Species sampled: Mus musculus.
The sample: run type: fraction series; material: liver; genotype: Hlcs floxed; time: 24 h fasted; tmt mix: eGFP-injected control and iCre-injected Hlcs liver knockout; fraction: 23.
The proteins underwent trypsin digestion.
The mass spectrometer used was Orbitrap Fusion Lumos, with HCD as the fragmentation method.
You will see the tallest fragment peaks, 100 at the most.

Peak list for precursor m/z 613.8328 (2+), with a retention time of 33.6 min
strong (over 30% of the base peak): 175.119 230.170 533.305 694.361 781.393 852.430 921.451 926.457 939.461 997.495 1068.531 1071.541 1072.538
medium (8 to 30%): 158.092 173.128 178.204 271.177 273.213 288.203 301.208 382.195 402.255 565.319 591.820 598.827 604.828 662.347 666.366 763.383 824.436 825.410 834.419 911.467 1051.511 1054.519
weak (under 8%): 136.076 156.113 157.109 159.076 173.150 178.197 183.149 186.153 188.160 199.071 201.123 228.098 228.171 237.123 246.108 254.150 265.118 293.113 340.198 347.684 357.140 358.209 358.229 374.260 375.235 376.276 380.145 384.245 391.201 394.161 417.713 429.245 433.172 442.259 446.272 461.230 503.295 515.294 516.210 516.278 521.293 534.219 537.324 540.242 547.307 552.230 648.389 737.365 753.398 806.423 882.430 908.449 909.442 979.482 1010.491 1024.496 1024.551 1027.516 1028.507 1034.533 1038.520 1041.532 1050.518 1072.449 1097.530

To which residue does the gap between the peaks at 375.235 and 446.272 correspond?
gap=71.037; residue=alanine (A); residue mass=71.037

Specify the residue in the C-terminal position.
R = arginine.

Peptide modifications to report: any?
Yes, this peptide has a TMT 6/10/11-plex tag on the N-terminus.

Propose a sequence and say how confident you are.
(tmt)-ATYESASLR
Posterior probability: 99%

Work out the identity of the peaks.
136.076 imm(Y) | 157.109 y1-H2O | 158.092 y1-NH3 | 159.076 internal-SA | 173.128 internal-SL-CO | 175.119 y1 | 201.123 internal-SL | 228.098 internal-SAS-H2O | 230.170 cleaved tag | 237.123 internal-TY-CO | 246.108 internal-SAS | 265.118 internal-TY | 271.177 y2-NH3 | 273.213 a1 | 288.203 y2 | 293.113 internal-YE | 301.208 b1 | 358.209 y3-NH3 | 374.260 a2 | 375.235 y3 | 380.145 internal-YES | 384.245 b2-H2O | 394.161 internal-TYE | 402.255 b2 | 429.245 y4-NH3 | 446.272 y4 | 515.294 y5-H2O | 516.278 y5-NH3 | 533.305 y5 | 537.324 a3 | 547.307 b3-H2O | 565.319 b3 | 604.828 precursor-H2O 2+ | 662.347 y6 | 666.366 a4 | 694.361 b4 | 753.398 a5 | 763.383 b5-H2O | 781.393 b5 | 824.436 a6 | 825.410 y7 | 834.419 b6-H2O | 852.430 b6 | 908.449 y8-H2O | 911.467 a7 | 921.451 b7-H2O | 926.457 y8 | 939.461 b7 | 1034.533 b8-H2O

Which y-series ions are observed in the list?
y1, y2, y3, y4, y5, y6, y7 and y8.

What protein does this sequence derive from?
Carnitine O-acetyltransferase (Crat, P47934), residues 450 to 458.

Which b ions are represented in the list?
b1, b2, b3, b4, b5, b6 and b7.